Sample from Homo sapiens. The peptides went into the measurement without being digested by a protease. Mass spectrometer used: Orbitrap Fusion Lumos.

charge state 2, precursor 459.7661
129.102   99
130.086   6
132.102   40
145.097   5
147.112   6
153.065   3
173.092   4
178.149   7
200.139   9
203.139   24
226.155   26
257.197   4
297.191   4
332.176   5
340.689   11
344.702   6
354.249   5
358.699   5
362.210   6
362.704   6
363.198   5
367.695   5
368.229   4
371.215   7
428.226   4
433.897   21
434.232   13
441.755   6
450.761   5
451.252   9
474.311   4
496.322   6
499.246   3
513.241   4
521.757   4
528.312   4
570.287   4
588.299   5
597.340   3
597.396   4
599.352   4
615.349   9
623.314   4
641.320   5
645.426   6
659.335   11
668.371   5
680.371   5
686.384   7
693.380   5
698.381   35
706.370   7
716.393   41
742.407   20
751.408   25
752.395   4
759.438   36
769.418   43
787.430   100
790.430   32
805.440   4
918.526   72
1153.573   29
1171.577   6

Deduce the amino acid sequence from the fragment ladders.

Converting the precursor at m/z 459.7661 (2+) to neutral mass gives 917.518 Da.

Series: y; read from: C-terminus; start: water plus a proton (19.018):
y1 132.102: +113.084 = L/I
y2 203.139: +71.037 = A
y? 693.380: +490.241 = a gap of unknown composition
y? 790.430: +97.050 = P
From the last y ion up to MH+: 128.09 = K

With a proton (1.007) as the starting point, the b ladder from the N-terminus reads:
b2 226.155: +225.148 = a gap consistent with K + P
b3 354.249: +128.094 = K
b5 528.312: +174.063 = maybe S + S
b6 615.349: +87.037 = S
b7 716.393: +101.044 = T
b8 787.430: +71.037 = A
The gap from the last b ion to the whole peptide (MH+, less water) is 113.08, which corresponds to L/I

From these steps alone: KPK[gap 174.063]STAL. Mass does not tell L from I, so L stands for either.

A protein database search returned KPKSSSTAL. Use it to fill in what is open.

Gap 174.063 -> SS (174.064)
Whole peptide: calculated 917.518 Da, measured 917.518.

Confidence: firm
Labelled peaks: 787.43 = b8 | 918.53 = precursor | 769.42 = b8-H2O | 716.39 = b7 | 132.10 = y1 | 759.44 = a8 | 698.38 = b7-H2O | 790.43 = y8 | 226.16 = b2 | 203.14 = y2 | 615.35 = b6 | 451.25 = precursor-NH3++ | 354.25 = b3 | 450.76 = precursor-H2O++ | 588.30 = int. PKSSST | 145.10 = int. TA-CO | 358.70 = b7++ | 693.38 = y7 | 528.31 = b5 | 173.09 = int. TA | 597.34 = b6-H2O